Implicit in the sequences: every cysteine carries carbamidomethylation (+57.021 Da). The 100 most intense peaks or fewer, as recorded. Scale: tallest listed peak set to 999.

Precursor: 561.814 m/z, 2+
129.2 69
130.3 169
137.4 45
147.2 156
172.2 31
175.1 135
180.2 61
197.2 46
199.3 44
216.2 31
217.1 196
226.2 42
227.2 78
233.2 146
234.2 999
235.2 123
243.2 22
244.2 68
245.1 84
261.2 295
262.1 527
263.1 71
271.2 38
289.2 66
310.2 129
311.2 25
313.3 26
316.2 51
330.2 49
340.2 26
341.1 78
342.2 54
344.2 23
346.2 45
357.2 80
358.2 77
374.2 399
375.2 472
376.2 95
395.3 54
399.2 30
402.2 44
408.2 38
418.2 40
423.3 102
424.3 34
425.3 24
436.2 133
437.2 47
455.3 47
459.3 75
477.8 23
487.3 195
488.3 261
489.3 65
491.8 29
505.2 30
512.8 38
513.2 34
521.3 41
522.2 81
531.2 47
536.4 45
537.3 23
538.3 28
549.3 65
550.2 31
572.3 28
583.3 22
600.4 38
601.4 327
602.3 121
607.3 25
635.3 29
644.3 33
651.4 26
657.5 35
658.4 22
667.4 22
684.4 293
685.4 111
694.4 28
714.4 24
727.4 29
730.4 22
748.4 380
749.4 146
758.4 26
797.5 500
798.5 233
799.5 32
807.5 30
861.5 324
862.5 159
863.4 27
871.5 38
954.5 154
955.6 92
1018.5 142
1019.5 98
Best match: NFLM(ox)LLIDK - almost certain
Chemical formula: C52H87N11O14S | Calculated monoisotopic mass: 1121.6155 Da | Intensity explained: 40% | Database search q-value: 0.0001 | Source protein: ATP synthase subunit delta (atpH, Q112Z5)
Explained peaks: 147.2 is y1, 488.3 is y4, 601.4 is y5, 748.4 is y6, 861.5 is y7, 522.2 is b4, 635.3 is b5, 505.2 is b4-NH3, 234.2 is a2, 245.1 is y2-NH3 or b2-NH3, 262.1 is y2 or b2, 375.2 is y3 or b3, 489.3 is y4 isotope, 602.3 is y5 isotope, 749.4 is y6 isotope, 862.5 is y7 isotope

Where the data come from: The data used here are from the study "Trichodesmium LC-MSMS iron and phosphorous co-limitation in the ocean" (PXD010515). Sampled organism(s): Trichodesmium erythraeum IMS101. Sample details: strain: IMS101. Protease for the digest: trypsin. Acquisition was done on Orbitrap Fusion. Fragments were measured at unit resolution, so match them within 0.5 m/z.